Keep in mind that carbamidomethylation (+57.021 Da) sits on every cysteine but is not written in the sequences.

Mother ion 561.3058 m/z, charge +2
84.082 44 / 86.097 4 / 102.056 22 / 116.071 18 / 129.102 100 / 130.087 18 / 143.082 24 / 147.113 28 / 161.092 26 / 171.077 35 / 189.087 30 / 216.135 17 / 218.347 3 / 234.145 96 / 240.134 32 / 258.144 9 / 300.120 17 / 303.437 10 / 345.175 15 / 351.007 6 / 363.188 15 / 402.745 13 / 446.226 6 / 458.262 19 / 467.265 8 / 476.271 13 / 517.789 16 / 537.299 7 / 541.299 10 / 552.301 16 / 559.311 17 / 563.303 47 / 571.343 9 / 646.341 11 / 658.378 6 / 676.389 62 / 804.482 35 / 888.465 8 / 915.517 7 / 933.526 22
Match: STEKLSLESK
Estimated confidence: very strong, 99%
Next best: -
Formula: C47H84N12O19
Monoisotopic mass: 1120.5976 Da
Precursor mass error: -0.5 ppm
Share of listed intensity explained: 91%
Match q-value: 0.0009
From protein: Serine/arginine repetitive matrix protein 2 (Dvir\GJ13409, B4LBE3)
Location: 518-527
Protein's organism: Drosophila virilis
Measured neutral mass: 1120.597 Da
Peak annotations:
mz,ion
84.08,imm K-NH3
86.10,imm L/I
102.06,imm E
129.10,y1-H2O+
130.09,y1-NH3+
147.11,y1+
161.09,a2+
171.08,b2-H2O+
189.09,b2+
216.14,y2-H2O+
234.15,y2+
240.13,internal-EK-H2O
258.14,internal-EK
300.12,b3-H2O+
345.18,y3-H2O+
363.19,y3+
402.75,y7++
446.23,b4+
458.26,y4-H2O+
467.27,y8++
476.27,y4+
517.79,y9++
541.30,b5-H2O+
552.30,precursor-H2O++
559.31,b5+
563.30,y5+
646.34,b6+
658.38,y6-H2O+
676.39,y6+
804.48,y7+
888.47,b8+
915.52,y8-H2O+
933.53,y8+

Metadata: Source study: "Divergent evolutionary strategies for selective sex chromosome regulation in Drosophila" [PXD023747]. The sample was prepared from Drosophila virilis. Sample conditions: treatment: FLAG-only control pull-down; extract: anti-FLAG affinity purification, on-bead tryptic digest. The digest was prepared with trypsin. The instrument in this experiment was Q Exactive HF; ions were fragmented by HCD.